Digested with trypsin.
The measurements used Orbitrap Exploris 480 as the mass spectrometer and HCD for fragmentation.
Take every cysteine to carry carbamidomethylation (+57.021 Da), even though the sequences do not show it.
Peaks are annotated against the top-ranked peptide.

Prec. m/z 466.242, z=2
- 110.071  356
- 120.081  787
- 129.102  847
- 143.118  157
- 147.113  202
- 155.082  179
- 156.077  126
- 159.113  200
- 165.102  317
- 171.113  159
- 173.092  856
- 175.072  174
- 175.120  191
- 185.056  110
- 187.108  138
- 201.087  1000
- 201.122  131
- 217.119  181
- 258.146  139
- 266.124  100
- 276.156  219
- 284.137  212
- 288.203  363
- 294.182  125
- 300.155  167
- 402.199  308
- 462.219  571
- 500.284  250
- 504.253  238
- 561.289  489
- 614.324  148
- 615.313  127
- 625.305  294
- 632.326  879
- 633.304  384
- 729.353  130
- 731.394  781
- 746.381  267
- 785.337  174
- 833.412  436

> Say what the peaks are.
147.113	y1+
276.156	y2+
462.219	y4+
561.289	y5+
632.326	y6+
731.394	y7+
201.087	b2+
300.155	b3+
129.102	y1-H2O+
258.146	y2-H2O+
173.092	a2+
143.118	internal VA-CO
171.113	internal VA

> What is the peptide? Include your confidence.
AEVAVGEEK, 99%

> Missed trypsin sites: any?
Zero missed sites.

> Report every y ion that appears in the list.
y1, y2, y4, y5, y6 and y7.

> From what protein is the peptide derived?
Tyrosine 3-monooxygenase/tryptophan 5-monooxygenase activation protein, beta polypeptide like (ywhabl, Q6PC82), residues 130 to 138.